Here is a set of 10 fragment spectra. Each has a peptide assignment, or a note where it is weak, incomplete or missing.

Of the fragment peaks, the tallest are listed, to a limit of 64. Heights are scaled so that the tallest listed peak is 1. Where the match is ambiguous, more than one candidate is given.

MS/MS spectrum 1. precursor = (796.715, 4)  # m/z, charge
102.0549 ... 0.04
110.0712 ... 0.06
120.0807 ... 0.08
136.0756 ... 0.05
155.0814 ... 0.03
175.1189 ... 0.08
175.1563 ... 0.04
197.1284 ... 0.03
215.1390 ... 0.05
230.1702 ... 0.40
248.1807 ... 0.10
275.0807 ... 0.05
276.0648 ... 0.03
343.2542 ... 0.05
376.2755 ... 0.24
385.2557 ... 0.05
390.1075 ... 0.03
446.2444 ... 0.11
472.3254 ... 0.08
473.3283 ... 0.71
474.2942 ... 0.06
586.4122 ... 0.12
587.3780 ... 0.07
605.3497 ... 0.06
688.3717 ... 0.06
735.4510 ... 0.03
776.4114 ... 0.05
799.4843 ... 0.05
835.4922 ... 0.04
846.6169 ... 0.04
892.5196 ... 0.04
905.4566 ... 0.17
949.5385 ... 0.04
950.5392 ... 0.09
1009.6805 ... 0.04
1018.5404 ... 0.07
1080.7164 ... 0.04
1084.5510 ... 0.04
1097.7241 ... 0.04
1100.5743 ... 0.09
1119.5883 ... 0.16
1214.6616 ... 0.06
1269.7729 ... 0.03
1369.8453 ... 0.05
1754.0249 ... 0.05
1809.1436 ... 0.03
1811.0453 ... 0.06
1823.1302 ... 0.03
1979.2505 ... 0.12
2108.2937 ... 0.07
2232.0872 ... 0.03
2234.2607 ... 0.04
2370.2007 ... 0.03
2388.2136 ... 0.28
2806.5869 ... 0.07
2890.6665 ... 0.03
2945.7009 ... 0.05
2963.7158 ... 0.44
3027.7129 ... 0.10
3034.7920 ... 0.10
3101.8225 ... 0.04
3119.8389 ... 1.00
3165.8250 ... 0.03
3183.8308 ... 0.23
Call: (tmt)-TDLEM(ox)QIEGLK(tmt)EELAYLK(tmt)K(tmt), 90%
Peaks accounted for: immonium E at 102.0549, immonium Y at 136.0756, whole tag at 230.1702, y1 at 376.2755, b2 at 446.2444, b4 at 688.3717, y3 at 846.6169, y4 at 1009.6805, y5 at 1080.7164, y9 at 1809.1436, y11 at 1979.2505, y12 at 2108.2937, prec at 3183.8308

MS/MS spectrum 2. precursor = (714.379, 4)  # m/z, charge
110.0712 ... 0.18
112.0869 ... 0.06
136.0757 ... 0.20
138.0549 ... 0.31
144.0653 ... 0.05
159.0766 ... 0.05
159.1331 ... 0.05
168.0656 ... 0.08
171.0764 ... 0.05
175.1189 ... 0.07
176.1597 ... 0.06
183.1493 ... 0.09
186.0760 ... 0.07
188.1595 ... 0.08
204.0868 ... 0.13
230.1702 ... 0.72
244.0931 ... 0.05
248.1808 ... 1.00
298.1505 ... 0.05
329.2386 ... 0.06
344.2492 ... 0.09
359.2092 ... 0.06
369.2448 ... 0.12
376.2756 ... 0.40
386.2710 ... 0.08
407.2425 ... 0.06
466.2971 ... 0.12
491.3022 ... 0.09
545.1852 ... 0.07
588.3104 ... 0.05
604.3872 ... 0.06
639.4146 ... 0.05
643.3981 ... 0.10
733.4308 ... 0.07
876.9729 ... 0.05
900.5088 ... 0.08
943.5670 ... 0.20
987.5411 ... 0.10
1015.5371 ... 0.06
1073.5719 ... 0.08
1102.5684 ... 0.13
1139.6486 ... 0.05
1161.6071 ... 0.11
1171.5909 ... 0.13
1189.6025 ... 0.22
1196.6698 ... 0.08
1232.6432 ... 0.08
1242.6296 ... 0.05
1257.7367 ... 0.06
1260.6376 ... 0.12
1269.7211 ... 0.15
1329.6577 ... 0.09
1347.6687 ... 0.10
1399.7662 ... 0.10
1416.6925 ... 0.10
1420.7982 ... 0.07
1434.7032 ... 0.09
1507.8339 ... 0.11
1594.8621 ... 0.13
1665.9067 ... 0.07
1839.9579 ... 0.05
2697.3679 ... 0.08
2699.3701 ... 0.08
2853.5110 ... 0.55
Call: (tmt)-RPPSSSSSSSASSYTGRPIELDK(tmt), 99%
Peaks accounted for: immonium R-NH3 at 112.0869, immonium Y at 136.0757, whole tag at 230.1702, y1 at 376.2756, b1 at 386.2710, b2-NH3 at 466.2971, y2 at 491.3022, y3 at 604.3872, y4 at 733.4308, y14++ at 876.9729, y6 at 943.5670, a8 at 987.5411, b8 at 1015.5371, b9 at 1102.5684, a10 at 1161.6071, b10-H2O at 1171.5909, b10 at 1189.6025, a11 at 1232.6432, b11-H2O at 1242.6296, y9 at 1257.7367, b11 at 1260.6376, b12-H2O at 1329.6577, b12 at 1347.6687, b13-H2O at 1416.6925, y10 at 1420.7982, b13 at 1434.7032, y11 at 1507.8339, y12 at 1594.8621, y13 at 1665.9067, y15 at 1839.9579

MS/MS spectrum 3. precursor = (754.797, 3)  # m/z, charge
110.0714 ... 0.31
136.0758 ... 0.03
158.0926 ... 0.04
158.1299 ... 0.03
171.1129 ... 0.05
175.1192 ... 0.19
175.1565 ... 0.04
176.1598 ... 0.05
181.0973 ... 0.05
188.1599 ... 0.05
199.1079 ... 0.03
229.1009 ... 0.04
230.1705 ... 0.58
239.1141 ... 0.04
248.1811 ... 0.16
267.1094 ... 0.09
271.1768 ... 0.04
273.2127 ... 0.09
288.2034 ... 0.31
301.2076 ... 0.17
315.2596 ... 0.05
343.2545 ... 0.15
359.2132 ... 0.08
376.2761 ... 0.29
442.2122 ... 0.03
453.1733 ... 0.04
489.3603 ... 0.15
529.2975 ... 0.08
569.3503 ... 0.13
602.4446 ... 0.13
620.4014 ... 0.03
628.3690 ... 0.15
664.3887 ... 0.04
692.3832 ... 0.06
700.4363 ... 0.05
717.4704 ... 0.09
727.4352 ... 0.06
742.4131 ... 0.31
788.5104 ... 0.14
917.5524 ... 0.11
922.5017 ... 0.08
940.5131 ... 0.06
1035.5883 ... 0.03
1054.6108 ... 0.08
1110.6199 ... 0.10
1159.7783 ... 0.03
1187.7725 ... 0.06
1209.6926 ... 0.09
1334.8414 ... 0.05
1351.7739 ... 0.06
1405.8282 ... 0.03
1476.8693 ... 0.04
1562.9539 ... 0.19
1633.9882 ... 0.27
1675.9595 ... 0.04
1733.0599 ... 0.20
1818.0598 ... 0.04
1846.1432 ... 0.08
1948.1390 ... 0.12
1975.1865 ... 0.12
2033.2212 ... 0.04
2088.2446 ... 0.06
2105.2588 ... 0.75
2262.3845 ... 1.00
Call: (tmt)-K(tmt)GGK(tmt)EFVEAVLELR, 99%
Peaks accounted for: y1-NH3 at 158.0926, y1 at 175.1192, whole tag at 230.1705, y2-NH3 at 271.1768, y2 at 288.2034, y6 at 700.4363, a5 at 1159.7783, b5 at 1187.7725, b6 at 1334.8414, b8 at 1562.9539, b9 at 1633.9882, y13 at 1675.9595, b10 at 1733.0599, b11 at 1846.1432, b12 at 1975.1865, prec at 2262.3845

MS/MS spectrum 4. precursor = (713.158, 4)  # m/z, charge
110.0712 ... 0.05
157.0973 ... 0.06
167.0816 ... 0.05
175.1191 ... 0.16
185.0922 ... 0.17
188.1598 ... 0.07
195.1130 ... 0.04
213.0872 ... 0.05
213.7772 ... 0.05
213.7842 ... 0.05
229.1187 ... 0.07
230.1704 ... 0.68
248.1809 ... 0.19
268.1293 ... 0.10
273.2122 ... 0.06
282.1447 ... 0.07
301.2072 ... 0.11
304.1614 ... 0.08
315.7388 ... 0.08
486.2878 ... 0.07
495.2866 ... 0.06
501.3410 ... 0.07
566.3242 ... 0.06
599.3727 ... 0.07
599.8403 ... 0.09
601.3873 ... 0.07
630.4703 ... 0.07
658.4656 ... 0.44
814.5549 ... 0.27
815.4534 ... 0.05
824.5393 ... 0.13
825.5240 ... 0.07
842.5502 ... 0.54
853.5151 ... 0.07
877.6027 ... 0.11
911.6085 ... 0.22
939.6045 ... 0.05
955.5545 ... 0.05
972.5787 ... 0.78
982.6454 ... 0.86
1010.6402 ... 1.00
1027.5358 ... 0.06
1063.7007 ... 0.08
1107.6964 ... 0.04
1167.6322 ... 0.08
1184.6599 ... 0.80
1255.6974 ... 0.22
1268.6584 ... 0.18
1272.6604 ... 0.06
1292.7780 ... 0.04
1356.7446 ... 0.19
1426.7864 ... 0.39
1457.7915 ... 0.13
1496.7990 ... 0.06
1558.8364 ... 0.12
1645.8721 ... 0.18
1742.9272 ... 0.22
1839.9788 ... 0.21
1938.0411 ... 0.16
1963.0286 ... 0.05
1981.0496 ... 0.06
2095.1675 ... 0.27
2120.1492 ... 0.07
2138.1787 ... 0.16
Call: (tmt)-AK(tmt)PSPAPPSTTTAPDASGPQK(tmt)R, 99%
Peaks accounted for: int PS-CO at 157.0973, int PS-H2O at 167.0816, y1 at 175.1191, int PS at 185.0922, int PP at 195.1130, int PD at 213.0872, whole tag at 230.1704, a1 at 273.2122, int PSP at 282.1447, b1 at 301.2072, a2 at 630.4703, b2 at 658.4656, a4 at 814.5549, b4-H2O at 824.5393, b4-NH3 at 825.5240, b4 at 842.5502, a5 at 911.6085, b5 at 939.6045, y7-NH3 at 955.5545, y7 at 972.5787, a6 at 982.6454, b6 at 1010.6402, b7 at 1107.6964, y9-NH3 at 1167.6322, y9 at 1184.6599, y10 at 1255.6974, y11 at 1356.7446, y12 at 1457.7915, y13 at 1558.8364, y14 at 1645.8721, y15 at 1742.9272, y16 at 1839.9788

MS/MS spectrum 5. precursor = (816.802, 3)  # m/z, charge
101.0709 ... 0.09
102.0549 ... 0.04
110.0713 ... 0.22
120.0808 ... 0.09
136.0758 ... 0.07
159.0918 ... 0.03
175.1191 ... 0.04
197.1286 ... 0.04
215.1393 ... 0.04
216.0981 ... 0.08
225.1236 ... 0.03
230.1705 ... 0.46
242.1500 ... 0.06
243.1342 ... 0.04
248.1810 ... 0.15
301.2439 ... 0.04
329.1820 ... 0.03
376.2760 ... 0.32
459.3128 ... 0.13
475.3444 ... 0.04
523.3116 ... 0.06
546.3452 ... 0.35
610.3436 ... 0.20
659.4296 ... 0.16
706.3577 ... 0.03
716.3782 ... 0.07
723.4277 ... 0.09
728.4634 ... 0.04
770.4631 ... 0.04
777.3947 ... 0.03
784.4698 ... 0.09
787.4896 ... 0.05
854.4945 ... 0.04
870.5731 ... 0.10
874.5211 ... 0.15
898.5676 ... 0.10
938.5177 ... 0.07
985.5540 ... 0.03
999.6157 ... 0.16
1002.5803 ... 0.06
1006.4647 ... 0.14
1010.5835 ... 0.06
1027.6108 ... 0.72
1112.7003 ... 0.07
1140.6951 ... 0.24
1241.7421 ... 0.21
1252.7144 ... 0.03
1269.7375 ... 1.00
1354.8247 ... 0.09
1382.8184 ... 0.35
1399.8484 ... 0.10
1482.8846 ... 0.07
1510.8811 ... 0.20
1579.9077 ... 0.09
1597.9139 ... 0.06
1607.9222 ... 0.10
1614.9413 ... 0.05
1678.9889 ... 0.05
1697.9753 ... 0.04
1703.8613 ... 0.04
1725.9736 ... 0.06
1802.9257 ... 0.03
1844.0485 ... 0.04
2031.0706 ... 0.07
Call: (tmt)-RTLQGLEIELQSQLSM(ox)K(tmt), 70% / (tmt)-RTIQGLEIELQSQLSM(ox)K(tmt), 25%
Peaks accounted for for the leading candidate: immonium Q at 101.0709, immonium E at 102.0549, int TL-H2O at 197.1286, int TL at 215.1393, int QS at 216.0981, int LE-H2O at 225.1236, whole tag at 230.1705, int LQ at 242.1500, int LE at 243.1342, int LQS at 329.1820, y1 at 376.2760, y2-CH4SO at 459.3128, y2 at 523.3116, y3-CH4SO at 546.3452, y3 at 610.3436, y4-CH4SO at 659.4296, y4 at 723.4277, b4 at 728.4634, y5-CH4SO at 787.4896, a6 at 870.5731, y6-CH4SO at 874.5211, b6 at 898.5676, y6 at 938.5177, a7 at 999.6157, y7-CH4SO at 1002.5803, b7-NH3 at 1010.5835, b7 at 1027.6108, a8 at 1112.7003, b8 at 1140.6951, a9 at 1241.7421, b9-NH3 at 1252.7144, b9 at 1269.7375, a10 at 1354.8247, b10 at 1382.8184, a11 at 1482.8846, b11 at 1510.8811, b12-H2O at 1579.9077, b12 at 1597.9139, a13 at 1697.9753, b13 at 1725.9736

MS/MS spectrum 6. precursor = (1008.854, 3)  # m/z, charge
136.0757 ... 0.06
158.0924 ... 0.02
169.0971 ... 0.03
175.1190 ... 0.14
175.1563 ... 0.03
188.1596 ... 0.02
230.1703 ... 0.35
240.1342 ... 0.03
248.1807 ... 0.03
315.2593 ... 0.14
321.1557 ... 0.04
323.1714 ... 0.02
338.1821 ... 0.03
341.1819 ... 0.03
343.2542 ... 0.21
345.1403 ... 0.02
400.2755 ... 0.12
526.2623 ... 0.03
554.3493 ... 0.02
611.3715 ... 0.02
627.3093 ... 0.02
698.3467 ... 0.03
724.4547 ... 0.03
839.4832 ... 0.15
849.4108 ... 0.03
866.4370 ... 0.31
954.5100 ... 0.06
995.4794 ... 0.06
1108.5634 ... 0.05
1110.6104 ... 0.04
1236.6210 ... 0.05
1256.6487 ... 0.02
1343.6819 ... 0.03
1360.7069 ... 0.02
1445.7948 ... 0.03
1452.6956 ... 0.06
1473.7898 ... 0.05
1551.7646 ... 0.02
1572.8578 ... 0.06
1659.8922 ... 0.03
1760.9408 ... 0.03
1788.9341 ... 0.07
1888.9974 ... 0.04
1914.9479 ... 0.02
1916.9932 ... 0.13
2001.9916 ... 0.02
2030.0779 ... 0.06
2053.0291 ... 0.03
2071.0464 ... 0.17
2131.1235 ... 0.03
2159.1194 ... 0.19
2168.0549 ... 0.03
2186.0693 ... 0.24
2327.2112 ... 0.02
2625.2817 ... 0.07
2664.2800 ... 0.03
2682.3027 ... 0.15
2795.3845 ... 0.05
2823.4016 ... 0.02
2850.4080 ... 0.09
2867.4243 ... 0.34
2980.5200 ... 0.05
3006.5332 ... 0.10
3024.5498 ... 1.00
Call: (tmt)-LGPGGLDDRYSLVSEQLEPAATSTYR, 99%
Peaks accounted for: immonium Y at 136.0757, y1-NH3 at 158.0924, int PA at 169.0971, y1 at 175.1190, whole tag at 230.1703, int PAA at 240.1342, a1 at 315.2593, y2-NH3 at 321.1557, y2 at 338.1821, int PAAT at 341.1819, b1 at 343.2542, int SEQ at 345.1403, b2 at 400.2755, y4 at 526.2623, b4 at 554.3493, b5 at 611.3715, y5 at 627.3093, y6 at 698.3467, b6 at 724.4547, b7 at 839.4832, y8-NH3 at 849.4108, y8 at 866.4370, b8 at 954.5100, y9 at 995.4794, y10 at 1108.5634, b9 at 1110.6104, y11 at 1236.6210, b10-NH3 at 1256.6487, b11-NH3 at 1343.6819, b11 at 1360.7069, a12 at 1445.7948, y13 at 1452.6956, b12 at 1473.7898, y14 at 1551.7646, b13 at 1572.8578, b14 at 1659.8922, a15 at 1760.9408, b15 at 1788.9341, a16 at 1888.9974, y17 at 1914.9479, b16 at 1916.9932, b17 at 2030.0779, y18-H2O at 2053.0291, y18 at 2071.0464, a18 at 2131.1235, b18 at 2159.1194, y19-H2O at 2168.0549, y19 at 2186.0693, b20 at 2327.2112, y24 at 2625.2817, y25-H2O at 2664.2800, y25 at 2682.3027, prec at 3024.5498

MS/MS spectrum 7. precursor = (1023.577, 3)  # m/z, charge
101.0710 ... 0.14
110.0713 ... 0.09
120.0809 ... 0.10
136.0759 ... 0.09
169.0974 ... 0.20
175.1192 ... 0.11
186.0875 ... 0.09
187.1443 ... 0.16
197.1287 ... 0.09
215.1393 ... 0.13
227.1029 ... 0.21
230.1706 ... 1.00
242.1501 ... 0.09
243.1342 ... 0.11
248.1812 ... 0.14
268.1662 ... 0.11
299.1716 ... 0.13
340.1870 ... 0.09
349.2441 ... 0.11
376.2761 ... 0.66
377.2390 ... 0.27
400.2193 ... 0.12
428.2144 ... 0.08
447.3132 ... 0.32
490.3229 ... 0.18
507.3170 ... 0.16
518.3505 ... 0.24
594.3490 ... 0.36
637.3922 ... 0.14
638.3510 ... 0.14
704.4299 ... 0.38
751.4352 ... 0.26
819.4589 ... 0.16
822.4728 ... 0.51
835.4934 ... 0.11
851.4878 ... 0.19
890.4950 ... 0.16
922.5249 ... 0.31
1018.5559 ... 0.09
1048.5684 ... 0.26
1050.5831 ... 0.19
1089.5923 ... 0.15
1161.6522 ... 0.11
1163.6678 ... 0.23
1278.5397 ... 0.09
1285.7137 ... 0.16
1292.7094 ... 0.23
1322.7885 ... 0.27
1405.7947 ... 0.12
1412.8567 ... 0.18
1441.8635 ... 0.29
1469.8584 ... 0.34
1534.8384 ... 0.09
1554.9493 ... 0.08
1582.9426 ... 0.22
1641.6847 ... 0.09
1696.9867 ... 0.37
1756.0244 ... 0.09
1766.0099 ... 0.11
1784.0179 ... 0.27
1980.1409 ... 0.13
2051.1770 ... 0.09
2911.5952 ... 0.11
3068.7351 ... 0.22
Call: (tmt)-FLFVDK(tmt)NFINSPVAQADWAAK(tmt), 99%
Peaks accounted for: immonium Q at 101.0710, immonium F at 120.0809, int PV at 197.1287, whole tag at 230.1706, int PVA at 268.1662, int VAQ at 299.1716, a1 at 349.2441, y1 at 376.2761, b1 at 377.2390, y2 at 447.3132, b2 at 490.3229, y3 at 518.3505, b3 at 637.3922, y4 at 704.4299, y5 at 819.4589, b5 at 851.4878, y6 at 890.4950, y7 at 1018.5559, y8 at 1089.5923, y10 at 1285.7137, b7 at 1322.7885, a8 at 1441.8635, b8 at 1469.8584, a9 at 1554.9493, b9 at 1582.9426, b10 at 1696.9867, a11 at 1756.0244, b11-H2O at 1766.0099, b11 at 1784.0179, b13 at 1980.1409, b14 at 2051.1770, prec at 3068.7351

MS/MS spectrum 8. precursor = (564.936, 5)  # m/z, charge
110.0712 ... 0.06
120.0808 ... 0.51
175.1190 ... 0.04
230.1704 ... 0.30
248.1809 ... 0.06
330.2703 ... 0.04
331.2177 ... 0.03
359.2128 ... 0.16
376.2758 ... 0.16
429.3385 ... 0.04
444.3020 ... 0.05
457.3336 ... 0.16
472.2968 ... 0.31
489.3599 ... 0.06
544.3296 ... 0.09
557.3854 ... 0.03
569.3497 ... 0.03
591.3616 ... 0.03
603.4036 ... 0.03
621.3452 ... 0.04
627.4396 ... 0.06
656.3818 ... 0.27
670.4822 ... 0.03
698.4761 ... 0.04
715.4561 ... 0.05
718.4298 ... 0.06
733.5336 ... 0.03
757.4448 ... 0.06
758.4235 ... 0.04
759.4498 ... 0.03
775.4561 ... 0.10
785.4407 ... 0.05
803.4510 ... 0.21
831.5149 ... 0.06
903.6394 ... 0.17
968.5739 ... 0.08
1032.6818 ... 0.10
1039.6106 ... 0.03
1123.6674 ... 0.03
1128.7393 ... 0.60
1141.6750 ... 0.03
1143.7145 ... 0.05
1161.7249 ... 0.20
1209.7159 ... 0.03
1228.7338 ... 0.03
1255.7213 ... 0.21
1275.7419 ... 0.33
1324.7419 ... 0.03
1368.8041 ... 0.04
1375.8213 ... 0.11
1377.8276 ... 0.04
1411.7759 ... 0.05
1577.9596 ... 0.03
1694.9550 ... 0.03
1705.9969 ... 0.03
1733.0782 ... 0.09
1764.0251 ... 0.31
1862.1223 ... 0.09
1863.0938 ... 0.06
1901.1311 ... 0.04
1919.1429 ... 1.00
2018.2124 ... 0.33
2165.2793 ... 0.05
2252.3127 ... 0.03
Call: (tmt)-ELPSFVGEK(tmt)VDEEGLK(tmt)K(tmt), 99%
Peaks accounted for: immonium F at 120.0808, whole tag at 230.1704, a1 at 331.2177, b1 at 359.2128, y1 at 376.2758, int K(tmt)V-CO at 429.3385, a2 at 444.3020, int K(tmt)V at 457.3336, b2 at 472.2968, int GEK(tmt) at 544.3296, b3 at 569.3497, b4 at 656.3818, y2 at 733.5336, a5 at 775.4561, b5-H2O at 785.4407, b5 at 803.4510, y4 at 903.6394, y5 at 1032.6818, y6-H2O at 1143.7145, y6 at 1161.7249, y8 at 1375.8213, y9 at 1733.0782, y10 at 1862.1223, y11-H2O at 1901.1311, y11 at 1919.1429, y12 at 2018.2124, y13 at 2165.2793, y14 at 2252.3127

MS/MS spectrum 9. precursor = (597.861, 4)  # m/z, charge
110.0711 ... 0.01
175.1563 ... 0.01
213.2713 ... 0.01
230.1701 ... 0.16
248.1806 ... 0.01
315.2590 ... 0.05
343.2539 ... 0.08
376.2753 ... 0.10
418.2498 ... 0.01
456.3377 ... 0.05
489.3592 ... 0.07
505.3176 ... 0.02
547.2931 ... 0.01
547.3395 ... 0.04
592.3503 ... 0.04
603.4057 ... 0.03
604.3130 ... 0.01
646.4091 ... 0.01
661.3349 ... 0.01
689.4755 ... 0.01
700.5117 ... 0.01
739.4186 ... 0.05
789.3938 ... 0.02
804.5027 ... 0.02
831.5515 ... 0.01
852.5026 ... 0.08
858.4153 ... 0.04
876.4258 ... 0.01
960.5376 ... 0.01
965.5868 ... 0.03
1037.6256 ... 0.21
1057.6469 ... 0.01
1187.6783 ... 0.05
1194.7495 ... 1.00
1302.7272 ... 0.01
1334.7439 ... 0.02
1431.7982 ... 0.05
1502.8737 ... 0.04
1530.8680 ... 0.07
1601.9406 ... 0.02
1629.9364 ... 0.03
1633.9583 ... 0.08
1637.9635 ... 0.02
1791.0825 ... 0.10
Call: (tmt)-VK(tmt)DRDDFPVVLVGNK(tmt), 90%
Peaks accounted for: whole tag at 230.1701, y1 at 376.2753, y3 at 547.3395, y4 at 646.4091, b6 at 1187.6783, b7 at 1334.7439, b8 at 1431.7982, a9 at 1502.8737, b9 at 1530.8680, a10 at 1601.9406, b10 at 1629.9364

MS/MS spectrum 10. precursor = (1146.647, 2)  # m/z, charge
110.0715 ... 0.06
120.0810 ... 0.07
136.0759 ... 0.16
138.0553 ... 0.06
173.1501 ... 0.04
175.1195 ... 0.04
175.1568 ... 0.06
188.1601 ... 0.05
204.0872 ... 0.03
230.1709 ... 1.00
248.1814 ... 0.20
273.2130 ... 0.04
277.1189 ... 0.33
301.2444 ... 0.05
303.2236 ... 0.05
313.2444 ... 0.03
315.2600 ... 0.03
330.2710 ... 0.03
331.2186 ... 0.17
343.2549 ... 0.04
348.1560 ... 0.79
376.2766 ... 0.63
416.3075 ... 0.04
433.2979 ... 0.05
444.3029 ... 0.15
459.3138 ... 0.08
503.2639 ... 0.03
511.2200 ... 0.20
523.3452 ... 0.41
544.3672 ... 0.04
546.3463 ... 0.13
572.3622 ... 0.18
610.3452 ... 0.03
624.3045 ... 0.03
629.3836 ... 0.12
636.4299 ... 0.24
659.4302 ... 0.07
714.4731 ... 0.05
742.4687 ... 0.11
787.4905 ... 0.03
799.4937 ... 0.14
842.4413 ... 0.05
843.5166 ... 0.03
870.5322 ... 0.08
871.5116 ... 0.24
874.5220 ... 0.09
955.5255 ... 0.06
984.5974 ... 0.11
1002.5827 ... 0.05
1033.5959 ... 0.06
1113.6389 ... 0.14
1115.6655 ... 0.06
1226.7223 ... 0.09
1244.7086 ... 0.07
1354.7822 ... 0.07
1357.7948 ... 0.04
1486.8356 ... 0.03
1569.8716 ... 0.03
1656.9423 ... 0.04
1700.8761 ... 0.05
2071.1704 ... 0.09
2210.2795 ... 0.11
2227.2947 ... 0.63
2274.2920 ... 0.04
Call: (tmt)-TLQGLEIELQSQLSM(ox)K(tmt), 70% / (tmt)-TIQGLEIELQSQLSM(ox)K(tmt), 25%
Peaks accounted for for the leading candidate: whole tag at 230.1709, a1 at 303.2236, b1 at 331.2186, y1 at 376.2766, a2 at 416.3075, b2 at 444.3029, y2-CH4SO at 459.3138, a3 at 544.3672, y3-CH4SO at 546.3463, b3 at 572.3622, y3 at 610.3452, b4 at 629.3836, y4-CH4SO at 659.4302, a5 at 714.4731, b5 at 742.4687, y5-CH4SO at 787.4905, a6 at 843.5166, b6 at 871.5116, y6-CH4SO at 874.5220, b7 at 984.5974, y7-CH4SO at 1002.5827, b8 at 1113.6389, y8-CH4SO at 1115.6655, b9 at 1226.7223, y9-CH4SO at 1244.7086, b10 at 1354.7822, y10-CH4SO at 1357.7948, y11-CH4SO at 1486.8356, b12 at 1569.8716, y13-CH4SO at 1656.9423

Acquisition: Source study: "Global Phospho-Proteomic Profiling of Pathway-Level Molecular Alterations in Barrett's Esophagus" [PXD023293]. organism=Homo sapiens. The digest was prepared with trypsin. Instrument = Q Exactive HF-X. Processing: isotope clusters collapsed and converted to charge 1; other peaks left as measured.